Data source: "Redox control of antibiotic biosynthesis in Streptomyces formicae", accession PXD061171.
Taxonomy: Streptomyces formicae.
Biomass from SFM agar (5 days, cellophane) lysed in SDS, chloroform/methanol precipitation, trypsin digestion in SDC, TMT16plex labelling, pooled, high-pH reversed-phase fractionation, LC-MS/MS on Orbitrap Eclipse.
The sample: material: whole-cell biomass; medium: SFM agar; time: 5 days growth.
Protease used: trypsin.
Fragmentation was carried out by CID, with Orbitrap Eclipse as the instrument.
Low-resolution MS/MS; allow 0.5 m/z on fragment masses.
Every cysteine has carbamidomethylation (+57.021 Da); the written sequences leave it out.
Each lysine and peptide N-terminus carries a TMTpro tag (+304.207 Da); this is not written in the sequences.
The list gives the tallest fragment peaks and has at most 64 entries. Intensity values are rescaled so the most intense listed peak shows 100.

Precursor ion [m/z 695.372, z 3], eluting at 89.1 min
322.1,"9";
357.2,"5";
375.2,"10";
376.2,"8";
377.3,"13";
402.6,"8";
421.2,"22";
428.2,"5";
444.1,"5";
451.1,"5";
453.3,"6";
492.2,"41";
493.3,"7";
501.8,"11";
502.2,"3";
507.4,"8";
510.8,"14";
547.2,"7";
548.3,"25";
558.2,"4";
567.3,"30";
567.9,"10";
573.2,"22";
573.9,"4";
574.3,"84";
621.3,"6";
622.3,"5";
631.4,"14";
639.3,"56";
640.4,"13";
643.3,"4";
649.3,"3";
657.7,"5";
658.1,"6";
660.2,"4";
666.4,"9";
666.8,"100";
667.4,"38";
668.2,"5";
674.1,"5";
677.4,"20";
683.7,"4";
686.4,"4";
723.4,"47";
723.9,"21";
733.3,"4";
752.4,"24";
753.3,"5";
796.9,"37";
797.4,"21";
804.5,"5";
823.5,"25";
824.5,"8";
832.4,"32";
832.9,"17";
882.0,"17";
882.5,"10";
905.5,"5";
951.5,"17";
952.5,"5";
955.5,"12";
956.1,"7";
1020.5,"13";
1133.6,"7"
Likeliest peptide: TTPEATDLQALFAVM(+15.99)R 99%
Explained intensity: 58%
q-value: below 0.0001
Source protein: UDP-N-acetylmuramoyl-L-alanyl-D-glutamate--2,6-diaminopimelate ligase (murE, A0ABY3WSN6)
Residues: 171-186
Residues whose order the peaks leave open: T1-T2, P3-E4
Peak assignments: y2 (322.1); y3 (421.2); y4 (492.2); y5 (639.3); y6 (752.4); y7 (823.5); y8 (951.5); b2 (507.4); b4 (733.3); b5 (804.5); b6 (905.5); b7 (1020.5); b7(2+) (510.8); b8 (1133.6); b8(2+) (567.3); b9(2+) (631.4); b10(2+) (666.8); b11(2+) (723.4); b12(2+) (796.9); b13(2+) (832.4); b14(2+) (882.0); b15(2+) (955.5); y5-18 (621.3); y4 iso1 (493.3); y5 iso1 (640.4); y6 iso1 (753.3); y7 iso1 (824.5); y8 iso1 (952.5)